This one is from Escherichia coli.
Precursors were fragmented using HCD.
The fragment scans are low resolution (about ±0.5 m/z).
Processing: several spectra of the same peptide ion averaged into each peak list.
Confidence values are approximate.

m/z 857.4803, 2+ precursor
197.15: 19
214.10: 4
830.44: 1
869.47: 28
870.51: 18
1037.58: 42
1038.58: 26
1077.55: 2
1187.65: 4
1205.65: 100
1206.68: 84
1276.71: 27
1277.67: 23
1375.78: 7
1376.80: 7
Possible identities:
1. AAPVVAPAPAPAPEVQTK 90%
Modified residues: none
Molecular formula: C78H128N20O23
Calculated monoisotopic mass: 1712.9461 Da
Matched intensity: 93%
Bonds covered: 5 of 17
Residues the ladder does not order: A1-V4, P7-A8, P9-A10, P11-K18
Assignments:
1205.65 y12
1206.68 y12 isotope
1037.58 y10
869.47 y8
1276.71 y13
1038.58 y10 isotope
1277.67 y13 isotope
870.51 y8 isotope
1375.78 y14
1376.80 y14 isotope
1187.65 y12-H2O